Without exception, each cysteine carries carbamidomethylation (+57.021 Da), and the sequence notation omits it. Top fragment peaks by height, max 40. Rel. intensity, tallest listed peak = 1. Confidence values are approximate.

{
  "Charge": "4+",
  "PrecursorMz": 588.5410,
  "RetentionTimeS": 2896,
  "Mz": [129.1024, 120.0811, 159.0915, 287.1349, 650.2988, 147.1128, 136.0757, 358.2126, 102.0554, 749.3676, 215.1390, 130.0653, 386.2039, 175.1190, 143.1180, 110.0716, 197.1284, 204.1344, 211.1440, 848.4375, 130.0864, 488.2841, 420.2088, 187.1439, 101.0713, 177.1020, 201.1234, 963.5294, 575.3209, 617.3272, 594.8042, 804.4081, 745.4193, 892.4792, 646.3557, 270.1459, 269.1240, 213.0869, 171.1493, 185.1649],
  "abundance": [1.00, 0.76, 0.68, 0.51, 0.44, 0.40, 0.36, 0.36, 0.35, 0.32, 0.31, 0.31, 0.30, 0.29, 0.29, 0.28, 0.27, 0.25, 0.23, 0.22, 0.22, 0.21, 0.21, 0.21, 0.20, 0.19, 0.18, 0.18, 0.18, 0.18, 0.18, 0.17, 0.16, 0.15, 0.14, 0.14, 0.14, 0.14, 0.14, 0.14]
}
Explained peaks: 147.1128 [y1 +K], 204.1344 [y2 +G], 420.2088 [y4 +SE], 650.2988 [y6 +TE], 749.3676 [y7 +V], 848.4375 [y8 +V], 129.1024 [b2^2 +KK], 594.8042 [b11^2], 130.0864 [y1-NH3], 201.1234 [internal VT], 213.0869 [internal PD], 101.0713 [Imm-Q], 102.0554 [Imm-E], 120.0811 [Imm-F], 159.0915 [Imm-W]
Peptide call: KKQPDFATSGQWEVVTESEGK [0.90]
Modifications: none
Theoretical neutral mass: 2350.1441 Da
Error: -3.9 ppm
Residues whose order the peaks leave open: Q3-Q11, W12-E13, T16-E17, S18-E19

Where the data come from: Species sampled: Homo sapiens. Experimental condition: material: liver tissue; method: LC-MS/MS, Q Exactive HF. The spectra were recorded with HCD fragmentation.